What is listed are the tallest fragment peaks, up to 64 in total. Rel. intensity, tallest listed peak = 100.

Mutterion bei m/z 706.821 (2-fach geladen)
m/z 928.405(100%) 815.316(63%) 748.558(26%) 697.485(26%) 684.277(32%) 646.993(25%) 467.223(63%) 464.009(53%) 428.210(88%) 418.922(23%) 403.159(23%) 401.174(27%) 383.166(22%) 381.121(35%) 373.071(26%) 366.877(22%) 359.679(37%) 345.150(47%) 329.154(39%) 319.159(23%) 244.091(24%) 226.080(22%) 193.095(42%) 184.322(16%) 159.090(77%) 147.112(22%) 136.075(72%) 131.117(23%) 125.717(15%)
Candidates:
1) ENLQLMYSDGDK	high
Matched intensity: 38% | Cleavages seen: 6 of 11 | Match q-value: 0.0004 | Precursor neutral mass: 1411.627 Da
Ions assigned: immonium Y = 136.075, y1 = 147.112, b2-H2O = 226.080, b2 = 244.091, y3 = 319.159, b4-H2O = 467.223, y6 = 684.277, y7 = 815.316, y8 = 928.405

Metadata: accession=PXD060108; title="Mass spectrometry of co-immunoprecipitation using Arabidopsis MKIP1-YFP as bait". Taxon: Arabidopsis thaliana. Experimental condition: strain: Col-0; extract: anti-YFP co-immunoprecipitate. Cleaved with trypsin. Which instrument? Q Exactive. Charge deconvolution was applied to those fragments whose charge was readable.